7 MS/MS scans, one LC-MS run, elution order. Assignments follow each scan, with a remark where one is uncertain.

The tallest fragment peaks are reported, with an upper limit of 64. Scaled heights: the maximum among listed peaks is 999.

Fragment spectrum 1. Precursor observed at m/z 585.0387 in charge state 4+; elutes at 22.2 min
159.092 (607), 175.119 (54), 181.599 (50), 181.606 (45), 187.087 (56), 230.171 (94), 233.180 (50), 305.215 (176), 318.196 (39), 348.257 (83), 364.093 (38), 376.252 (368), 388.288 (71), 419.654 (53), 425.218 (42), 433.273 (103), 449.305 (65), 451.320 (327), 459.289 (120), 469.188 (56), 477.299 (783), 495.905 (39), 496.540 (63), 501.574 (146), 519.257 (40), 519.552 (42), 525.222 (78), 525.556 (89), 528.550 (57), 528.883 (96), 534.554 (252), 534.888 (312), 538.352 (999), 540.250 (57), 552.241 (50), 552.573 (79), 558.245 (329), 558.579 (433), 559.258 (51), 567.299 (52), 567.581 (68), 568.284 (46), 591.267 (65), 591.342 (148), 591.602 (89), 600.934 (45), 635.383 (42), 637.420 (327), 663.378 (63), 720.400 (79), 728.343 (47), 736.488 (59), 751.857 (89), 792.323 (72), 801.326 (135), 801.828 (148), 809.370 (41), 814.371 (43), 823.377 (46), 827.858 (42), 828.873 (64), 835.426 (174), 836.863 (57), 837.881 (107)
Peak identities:
| m/z | ion |
|---|---|
| 159.09 | imm W |
| 305.22 | cleaved tag |
| 348.26 | a(1) |
| 376.25 | b(1) |
| 449.31 | a(2) |
| 451.32 | y(1) |
| 459.29 | b(2)-H2O |
| 477.30 | b(2) |
| 538.35 | y(2) |
| 635.38 | a(3) |
| 637.42 | y(3) |
| 663.38 | b(3) |
| 720.40 | b(4) |
| 736.49 | y(4) |
| 751.86 | y(12)++ |
| 809.37 | y(13)++ |
| 828.87 | y(14)-H2O++ |
| 835.43 | b(5) |
| 837.88 | y(14)++ |
Call: [TMTpro]-ATWGDGGDNSPSNVVSK[TMTpro] with a calcium ion in place of two protons (+37.947 Da); the site is not settled
Match probability: 0.90

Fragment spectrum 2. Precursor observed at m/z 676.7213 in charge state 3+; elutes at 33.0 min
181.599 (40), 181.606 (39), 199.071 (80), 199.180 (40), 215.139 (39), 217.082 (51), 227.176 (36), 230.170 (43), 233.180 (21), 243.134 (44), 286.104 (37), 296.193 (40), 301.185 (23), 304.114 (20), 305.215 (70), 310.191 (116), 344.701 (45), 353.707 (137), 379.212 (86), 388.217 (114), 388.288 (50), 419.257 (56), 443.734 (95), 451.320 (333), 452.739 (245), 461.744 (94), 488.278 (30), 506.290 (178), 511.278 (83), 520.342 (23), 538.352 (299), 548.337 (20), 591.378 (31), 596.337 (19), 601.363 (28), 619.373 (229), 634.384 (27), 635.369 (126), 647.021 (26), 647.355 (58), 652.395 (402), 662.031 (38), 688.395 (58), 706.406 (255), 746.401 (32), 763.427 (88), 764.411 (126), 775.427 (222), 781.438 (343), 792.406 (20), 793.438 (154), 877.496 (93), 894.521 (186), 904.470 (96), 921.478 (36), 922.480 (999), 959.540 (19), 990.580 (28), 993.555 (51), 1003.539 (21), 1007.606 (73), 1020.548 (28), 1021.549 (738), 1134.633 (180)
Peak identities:
| m/z | ion |
|---|---|
| 199.07 | int SE-H2O |
| 199.18 | int IL-CO |
| 215.14 | int LE-CO |
| 217.08 | int SE |
| 227.18 | int IL |
| 243.13 | int LE |
| 286.10 | int SSE-H2O |
| 304.11 | int SSE |
| 305.22 | cleaved tag |
| 419.26 | b(1) |
| 451.32 | y(1) |
| 488.28 | b(2)-H2O |
| 506.29 | b(2) |
| 520.34 | y(2)-H2O |
| 538.35 | y(2) |
| 591.38 | a(3) |
| 601.36 | b(3)-H2O |
| 619.37 | b(3) |
| 634.38 | y(3)-H2O |
| 635.37 | y(3)-NH3 |
| 652.40 | y(3) |
| 688.40 | b(4)-H2O |
| 706.41 | b(4) |
| 763.43 | y(4)-H2O |
| 764.41 | y(4)-NH3 |
| 775.43 | b(5)-H2O |
| 781.44 | y(4) |
| 793.44 | b(5) |
| 877.50 | y(5)-NH3 |
| 894.52 | y(5) |
| 904.47 | b(6)-H2O |
| 922.48 | b(6) |
| 990.58 | y(6)-NH3 |
| 993.56 | a(7) |
| 1003.54 | b(7)-H2O |
| 1007.61 | y(6) |
| 1021.55 | b(7) |
| 1134.63 | b(8) |
Call: [TMTpro]-NSLSSEVILENSK[TMTpro]
Match probability: 0.99
Share of listed intensity explained: 79%
Bonds covered: 12 of 12
Cleavage: one end was not made by the enzyme

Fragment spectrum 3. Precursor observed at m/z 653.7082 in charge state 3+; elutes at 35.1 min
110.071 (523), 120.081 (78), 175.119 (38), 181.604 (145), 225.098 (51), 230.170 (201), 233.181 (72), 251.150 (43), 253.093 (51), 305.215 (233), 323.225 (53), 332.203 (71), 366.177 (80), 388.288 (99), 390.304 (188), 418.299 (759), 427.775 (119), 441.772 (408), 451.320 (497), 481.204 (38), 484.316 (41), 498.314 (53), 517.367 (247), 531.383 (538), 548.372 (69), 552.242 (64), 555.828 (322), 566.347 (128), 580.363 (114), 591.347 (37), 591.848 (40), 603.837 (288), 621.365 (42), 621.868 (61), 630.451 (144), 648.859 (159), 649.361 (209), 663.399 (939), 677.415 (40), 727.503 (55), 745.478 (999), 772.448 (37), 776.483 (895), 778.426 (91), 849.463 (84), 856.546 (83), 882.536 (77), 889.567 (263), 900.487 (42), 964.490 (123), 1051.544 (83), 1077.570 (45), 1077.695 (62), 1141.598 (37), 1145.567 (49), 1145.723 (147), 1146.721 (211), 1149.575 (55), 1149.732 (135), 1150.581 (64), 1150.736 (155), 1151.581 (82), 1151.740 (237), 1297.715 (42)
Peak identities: -
Call: unknown

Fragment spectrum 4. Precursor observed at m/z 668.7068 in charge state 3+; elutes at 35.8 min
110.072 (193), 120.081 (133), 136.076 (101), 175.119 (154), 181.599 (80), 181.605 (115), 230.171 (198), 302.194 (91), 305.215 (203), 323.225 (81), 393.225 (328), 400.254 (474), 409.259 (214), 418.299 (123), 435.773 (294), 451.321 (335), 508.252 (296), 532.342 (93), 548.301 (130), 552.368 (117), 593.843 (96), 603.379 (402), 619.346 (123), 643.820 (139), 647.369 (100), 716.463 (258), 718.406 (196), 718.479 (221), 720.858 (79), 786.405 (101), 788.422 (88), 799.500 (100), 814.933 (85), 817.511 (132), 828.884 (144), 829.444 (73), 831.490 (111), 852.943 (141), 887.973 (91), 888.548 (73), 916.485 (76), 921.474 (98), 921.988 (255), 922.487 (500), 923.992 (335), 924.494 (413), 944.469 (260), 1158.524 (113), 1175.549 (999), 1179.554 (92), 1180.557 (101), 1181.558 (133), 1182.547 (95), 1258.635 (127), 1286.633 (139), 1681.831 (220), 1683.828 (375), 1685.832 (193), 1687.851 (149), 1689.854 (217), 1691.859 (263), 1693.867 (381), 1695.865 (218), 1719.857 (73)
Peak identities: -
Call: unassigned

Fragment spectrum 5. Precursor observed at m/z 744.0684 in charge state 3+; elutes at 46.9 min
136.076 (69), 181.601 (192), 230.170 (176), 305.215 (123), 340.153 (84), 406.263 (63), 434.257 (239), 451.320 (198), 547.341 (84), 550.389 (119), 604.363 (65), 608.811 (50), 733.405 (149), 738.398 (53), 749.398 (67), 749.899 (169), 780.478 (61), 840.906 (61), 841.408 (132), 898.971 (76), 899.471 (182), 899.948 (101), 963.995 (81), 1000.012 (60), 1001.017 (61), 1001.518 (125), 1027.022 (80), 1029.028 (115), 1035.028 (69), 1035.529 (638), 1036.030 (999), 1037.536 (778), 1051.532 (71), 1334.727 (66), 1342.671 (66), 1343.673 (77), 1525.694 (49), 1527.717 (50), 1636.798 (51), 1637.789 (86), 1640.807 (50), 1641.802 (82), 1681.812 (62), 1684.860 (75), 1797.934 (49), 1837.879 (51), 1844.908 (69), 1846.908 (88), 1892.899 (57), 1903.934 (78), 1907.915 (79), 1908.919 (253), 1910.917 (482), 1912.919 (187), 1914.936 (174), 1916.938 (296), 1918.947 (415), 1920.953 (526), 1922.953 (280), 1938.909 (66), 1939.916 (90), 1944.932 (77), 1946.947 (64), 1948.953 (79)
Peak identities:
| m/z | ion |
|---|---|
| 136.08 | imm Y |
| 305.22 | cleaved tag |
| 406.26 | a(1) |
| 434.26 | b(1) |
| 451.32 | y(1) |
| 547.34 | b(2) |
| 550.39 | y(2) |
| 604.36 | b(3) |
| 733.41 | b(4) |
| 738.40 | parent-NH3+++ |
| 749.40 | y(10)++ |
| 898.97 | y(13)++ |
| 1334.73 | y(9) |
Call: [TMTpro]-ELGEYGLQAYTEVK[TMTpro] plus a sodium ion in place of a proton (+21.982 Da), site not determined
Match probability: 0.40

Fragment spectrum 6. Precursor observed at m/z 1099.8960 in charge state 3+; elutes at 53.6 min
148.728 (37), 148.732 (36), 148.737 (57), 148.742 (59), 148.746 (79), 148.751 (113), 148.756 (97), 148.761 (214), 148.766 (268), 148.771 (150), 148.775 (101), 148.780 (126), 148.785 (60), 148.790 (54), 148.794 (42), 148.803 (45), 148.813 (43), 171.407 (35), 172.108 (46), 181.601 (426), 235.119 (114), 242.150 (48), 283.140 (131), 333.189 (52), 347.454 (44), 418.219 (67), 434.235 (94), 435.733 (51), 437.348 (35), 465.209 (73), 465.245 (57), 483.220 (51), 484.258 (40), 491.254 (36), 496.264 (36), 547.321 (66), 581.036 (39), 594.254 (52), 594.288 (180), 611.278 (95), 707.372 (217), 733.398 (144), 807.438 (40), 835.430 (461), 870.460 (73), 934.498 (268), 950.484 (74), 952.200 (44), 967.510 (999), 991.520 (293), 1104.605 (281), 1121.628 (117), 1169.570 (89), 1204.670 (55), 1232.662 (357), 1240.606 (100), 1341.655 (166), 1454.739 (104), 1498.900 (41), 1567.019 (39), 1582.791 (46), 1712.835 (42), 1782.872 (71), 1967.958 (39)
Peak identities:
| m/z | ion |
|---|---|
| 235.12 | int PH |
| 242.15 | int LQ |
| 283.14 | int QPG |
| 333.19 | y(3) |
| 434.24 | y(4) |
| 435.73 | y(7)++ |
| 465.25 | b(1) |
| 483.22 | int PGQAE |
| 484.26 | y(8)++ |
| 547.32 | y(5) |
| 594.29 | b(2) |
| 611.28 | int PGQAEQ |
| 707.37 | b(3) |
| 733.40 | y(6) |
| 807.44 | a(4) |
| 835.43 | b(4) |
| 870.46 | y(7) |
| 934.50 | b(5) |
| 950.48 | y(8)-NH3 |
| 967.51 | y(8) |
| 991.52 | b(6) |
| 1104.61 | b(7) |
| 1169.57 | y(10) |
| 1204.67 | a(8) |
| 1232.66 | b(8) |
| 1240.61 | y(11) |
| 1341.66 | y(12) |
| 1454.74 | y(13) |
| 1582.79 | y(14) |
| 1782.87 | y(16) |
| 1967.96 | y(18) |
Call: [TMTpro]-C[Carbamidomethyl]ELQVGLQPGQAEQLTASDPHWLTTGR via the M+1 peak
Match probability: 0.99
Share of listed intensity explained: 64%
Bonds covered: 21 of 26

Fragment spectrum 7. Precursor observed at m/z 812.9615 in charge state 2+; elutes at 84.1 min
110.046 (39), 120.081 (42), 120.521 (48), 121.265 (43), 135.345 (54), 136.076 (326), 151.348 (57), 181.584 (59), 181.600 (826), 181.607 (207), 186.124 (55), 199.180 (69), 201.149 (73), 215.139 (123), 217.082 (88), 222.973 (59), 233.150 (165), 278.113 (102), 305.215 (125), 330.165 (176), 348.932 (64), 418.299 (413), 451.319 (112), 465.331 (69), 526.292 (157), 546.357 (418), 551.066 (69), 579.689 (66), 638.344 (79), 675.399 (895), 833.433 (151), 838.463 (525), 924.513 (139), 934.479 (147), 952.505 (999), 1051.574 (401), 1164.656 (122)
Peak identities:
| m/z | ion |
|---|---|
| 136.08 | imm Y |
| 215.14 | y(2)-H2O |
| 217.08 | int DT |
| 233.15 | y(2) |
| 278.11 | int YN |
| 305.22 | cleaved tag |
| 330.17 | y(3)-H2O |
| 418.30 | b(1) |
| 546.36 | b(2) |
| 675.40 | b(3) |
| 838.46 | b(4) |
| 924.51 | a(5) |
| 952.51 | b(5) |
| 1051.57 | b(6) |
| 1164.66 | b(7) |
Call: [TMTpro]-IQEYNVLLDTL
Match probability: 0.99
Share of listed intensity explained: 66%
Bonds covered: 8 of 10
Cleavage: one end was not made by the enzyme

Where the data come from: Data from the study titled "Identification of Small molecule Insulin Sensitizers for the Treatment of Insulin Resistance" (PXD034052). Species sampled: Mus musculus. The study develops a luminescence-based high-throughput assay for GLUT4 translocation and identifies a small-molecule insulin sensitizer that acts through Unc119 proteins, independently of PPAR. Proteomics samples were TMTpro 16-plex labelled, pooled and fractionated, so each run holds a mix of conditions. Digestion was done with trypsin. The fragmentation method was HCD, and the measurements were made on Orbitrap Eclipse.